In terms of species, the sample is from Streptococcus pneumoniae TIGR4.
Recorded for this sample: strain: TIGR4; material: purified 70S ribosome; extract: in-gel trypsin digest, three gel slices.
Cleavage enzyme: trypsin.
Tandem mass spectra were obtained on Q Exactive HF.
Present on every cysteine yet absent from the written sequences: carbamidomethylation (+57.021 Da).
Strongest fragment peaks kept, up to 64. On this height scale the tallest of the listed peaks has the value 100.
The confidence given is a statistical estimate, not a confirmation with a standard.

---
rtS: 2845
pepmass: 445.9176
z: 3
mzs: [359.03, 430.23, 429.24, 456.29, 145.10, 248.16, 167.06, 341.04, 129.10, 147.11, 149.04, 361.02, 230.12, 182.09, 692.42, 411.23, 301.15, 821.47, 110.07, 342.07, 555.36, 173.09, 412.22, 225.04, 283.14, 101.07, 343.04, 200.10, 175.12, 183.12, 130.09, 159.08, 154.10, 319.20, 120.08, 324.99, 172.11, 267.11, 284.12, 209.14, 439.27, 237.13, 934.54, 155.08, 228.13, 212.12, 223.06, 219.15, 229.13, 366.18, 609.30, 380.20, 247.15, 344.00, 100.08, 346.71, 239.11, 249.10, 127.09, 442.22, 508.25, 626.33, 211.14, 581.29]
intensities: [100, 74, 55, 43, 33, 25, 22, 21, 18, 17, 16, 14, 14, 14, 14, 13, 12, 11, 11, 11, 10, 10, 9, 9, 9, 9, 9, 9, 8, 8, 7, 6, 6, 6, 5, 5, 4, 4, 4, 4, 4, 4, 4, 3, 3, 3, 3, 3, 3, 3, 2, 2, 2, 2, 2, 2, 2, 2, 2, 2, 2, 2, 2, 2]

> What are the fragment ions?
110.07 H immonium
145.10 a2
155.08 b2-H2O
173.09 b2
175.12 y1
229.13 y2-NH3
301.15 int. ATGA
346.71 y6^2
366.18 int. EHV
411.23 y7^2
439.27 y4-NH3
456.29 y4
555.36 y5
626.33 b7-H2O
692.42 y6
821.47 y7
934.54 y8

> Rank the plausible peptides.
* TATGAIEHVPIAR 99%

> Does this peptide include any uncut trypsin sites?
Missed sites: 0.

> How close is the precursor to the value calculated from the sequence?
A theoretical m/z of 445.9175 puts the error at +0.2 ppm.